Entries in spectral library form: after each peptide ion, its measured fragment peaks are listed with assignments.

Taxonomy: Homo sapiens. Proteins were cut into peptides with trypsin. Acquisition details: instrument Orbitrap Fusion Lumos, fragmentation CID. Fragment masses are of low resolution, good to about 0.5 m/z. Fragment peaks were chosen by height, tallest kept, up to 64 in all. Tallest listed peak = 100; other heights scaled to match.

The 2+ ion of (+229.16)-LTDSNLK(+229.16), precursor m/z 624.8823
230.21 29
315.32 10 (a1)
343.24 20 (b1)
376.30 26 (y1)
444.30 8 (b2)
487.29 6
489.38 10 (y2)
512.38 15
519.29 6
532.65 5
543.37 5
544.43 6
545.55 5
547.60 4
559.36 100 (b3)
562.78 10
568.25 7
569.84 12
576.65 6
589.35 9
592.91 6
593.84 6
595.94 5
600.22 5
602.16 4
602.91 16
603.59 11 (y3)
605.39 5
606.69 12
607.57 5
610.08 7
616.07 49 (precursor-18(2+))
619.09 11
643.37 5
644.41 4
646.42 5 (b4)
690.47 100 (y4)
691.45 6 (y4 M+1)
711.93 5
721.49 4
735.40 5
749.45 10
757.52 5
760.38 13 (b5)
793.40 6
805.49 15 (y5)
836.52 5
850.07 14
851.05 4
858.17 12
859.26 11
873.57 16 (b6)
890.61 5
891.52 8
900.51 7
906.55 43 (y6)
920.55 6
1019.60 20
1073.60 5
1090.64 39
1091.63 44
1092.63 16
1093.64 25
1094.66 28
Chance of being right: 0.99

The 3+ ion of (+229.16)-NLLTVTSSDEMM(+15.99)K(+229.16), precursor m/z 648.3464
327.70 19 (y3(2+))
376.32 81 (y1)
383.18 7 (y4-18(2+))
385.68 8
417.22 8
418.18 19
419.15 8
427.28 11 (b6-18(2+))
432.45 14
436.31 29 (b6(2+))
449.79 8 (y5(2+))
461.74 17
470.81 36 (b7-18(2+))
482.04 21
493.28 10 (y6(2+))
505.34 11 (y2-18)
514.34 21 (b8-18(2+))
520.19 19
523.33 100 (y2)
524.21 10 (y2 M+1)
533.31 13
536.86 17 (y7(2+))
555.54 11
570.38 27 (b3)
571.83 8 (b9-18(2+))
578.26 8 (y8-18(2+))
580.79 8 (b9(2+))
584.03 9
587.30 17 (y8(2+))
590.34 25
616.35 35
616.97 14
619.28 11
621.15 19
627.11 46
627.91 9
630.33 22
631.22 10
633.54 13
636.47 81
639.43 15
653.44 8 (b4-18)
654.34 18 (y3)
671.42 24 (b4)
701.87 11 (b11-18(2+))
703.12 9
710.93 32 (b11(2+))
720.25 9
770.47 67 (b5)
771.46 12 (b5 M+1)
775.49 10 (b12-18(2+))
783.43 20 (y4)
784.46 41 (b12(2+))
833.45 9
834.40 10
871.49 38 (b6)
872.45 8 (b6 M+1)
891.79 11
898.48 20 (y5)
958.59 20 (b7)
985.38 12 (y6)
1045.60 13 (b8)
1160.59 10 (b9)
1289.66 17 (b10)
Chance of being right: 0.99

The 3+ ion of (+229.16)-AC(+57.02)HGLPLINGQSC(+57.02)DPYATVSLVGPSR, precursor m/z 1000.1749
384.73 6 (b5(2+))
416.23 35 (y4)
489.67 10 (b7(2+))
515.30 14 (y5)
546.27 10 (b8(2+))
598.22 6 (b3)
603.40 6 (b9(2+))
623.72 6 (y12(2+))
628.39 11 (y6)
655.24 9 (b4)
695.96 13 (b11(2+))
715.37 32 (y7)
739.28 12 (b12(2+))
740.35 7
768.39 46 (b5)
769.30 9 (b5 M+1)
814.42 17 (y8)
868.20 19
869.04 6
877.03 92 (b14(2+))
888.77 20
915.49 30 (y9)
916.36 10 (y9 M+1)
917.56 7
955.52 6
966.40 7
967.75 9
968.51 10 (y10-18)
975.70 6
977.85 8
978.70 18
985.18 8
986.51 15 (y10)
1006.97 7 (b16(2+))
1042.43 17 (b17(2+))
1043.10 7
1044.62 6
1084.07 16 (b18-18(2+))
1091.57 18 (b8)
1092.77 10
1107.37 6
1116.06 31 (y21(2+))
1133.38 14
1134.05 10
1142.59 25 (b19(2+))
1177.20 12 (b20-18(2+))
1186.06 13 (b20(2+))
1191.36 16
1205.61 9 (b9)
1233.63 33 (b21-18(2+))
1234.52 6
1242.62 19 (b21(2+))
1246.63 77 (y12)
1247.60 24 (y12 M+1)
1278.05 6
1283.45 10
1292.25 100 (b22(2+))
1320.80 12 (b23(2+))
1361.69 19 (y13)
1390.62 8 (b11)
1521.64 16 (y14)
1608.66 13 (y15)
1752.68 11 (b14)
1793.75 7 (y17)
Chance of being right: 0.99

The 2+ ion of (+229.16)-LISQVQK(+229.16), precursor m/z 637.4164
230.18 36
315.25 19 (a1)
342.23 3
343.28 56 (b1)
376.28 30 (y1)
428.33 9 (a2)
456.35 54 (b2)
486.37 3 (y2-18)
487.36 7 (y2-17)
504.35 41 (y2)
515.31 2 (a3)
525.40 3 (b3-18)
543.39 23 (b3)
556.76 3
558.52 6
559.60 4
560.38 6
573.49 3
588.44 2
594.38 4
595.21 3
597.81 3
601.92 2
603.40 33 (y3)
605.34 22
606.37 2
607.68 5
613.66 12
614.27 4
615.06 7
616.14 8
617.83 3
619.28 4
619.93 4
622.23 7
625.67 5
628.69 54 (precursor-18(2+))
643.40 3
653.35 8 (b4-18)
671.45 28 (b4)
672.21 2
692.34 3
714.42 4 (y4-17)
721.27 2
731.46 19 (y4)
742.51 5 (a5)
770.49 35 (b5)
800.44 3 (y5-18)
818.51 100 (y5)
819.51 5 (y5 M+1)
870.51 3
898.58 23 (b6)
899.55 2 (b6 M+1)
916.59 9
931.59 76 (y6)
932.65 5 (y6 M+1)
1044.62 18
1098.57 3
1101.64 3
1115.69 36
1116.68 42
1117.71 16
1118.67 27
1119.66 26
Chance of being right: 0.99